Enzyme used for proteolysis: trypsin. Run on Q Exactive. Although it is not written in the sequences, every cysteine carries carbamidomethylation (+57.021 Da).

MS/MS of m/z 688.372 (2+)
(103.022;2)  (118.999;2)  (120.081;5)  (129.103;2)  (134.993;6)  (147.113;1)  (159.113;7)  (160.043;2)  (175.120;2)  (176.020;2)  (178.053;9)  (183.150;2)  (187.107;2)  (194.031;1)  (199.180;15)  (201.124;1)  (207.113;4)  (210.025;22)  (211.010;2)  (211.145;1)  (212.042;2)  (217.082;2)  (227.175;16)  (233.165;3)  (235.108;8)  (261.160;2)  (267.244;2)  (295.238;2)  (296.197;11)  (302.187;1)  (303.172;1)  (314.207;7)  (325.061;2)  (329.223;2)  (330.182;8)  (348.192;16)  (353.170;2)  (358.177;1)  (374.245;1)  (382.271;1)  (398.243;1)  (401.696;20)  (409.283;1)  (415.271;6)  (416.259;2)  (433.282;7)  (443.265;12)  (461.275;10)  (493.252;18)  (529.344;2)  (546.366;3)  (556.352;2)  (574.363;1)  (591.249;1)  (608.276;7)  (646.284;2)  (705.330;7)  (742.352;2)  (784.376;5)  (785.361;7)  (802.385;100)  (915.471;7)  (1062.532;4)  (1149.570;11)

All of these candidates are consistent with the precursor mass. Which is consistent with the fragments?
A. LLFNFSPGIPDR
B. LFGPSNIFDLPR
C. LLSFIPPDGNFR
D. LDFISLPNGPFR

C; LLSFIPPDGNFR. Matched b and y ions by option: 4 for A, 2 for B, 14 for C and 1 for D.

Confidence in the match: 0.99
Assignments: imm. F at 120.081, y1 at 175.120, internal-IP-CO at 183.150, a2 at 199.180, internal-LS at 201.124, internal-SF-CO at 207.113, internal-IP at 211.145, b2 at 227.175, internal-FI-CO at 233.165, internal-SF at 235.108, internal-FI at 261.160, b3-H2O at 296.197, b3 at 314.207, internal-LSF-H2O at 330.182, internal-LSF at 348.192, y6^2 at 353.170, y7^2 at 401.696, a4 at 433.282, b4-H2O at 443.265, b4 at 461.275, y4 at 493.252, a5 at 546.366, b5-H2O at 556.352, b5 at 574.363, y5-NH3 at 591.249, y5 at 608.276, y6 at 705.330, y7-H2O at 784.376, y7-NH3 at 785.361, y7 at 802.385, y8 at 915.471, y9 at 1062.532, y10 at 1149.570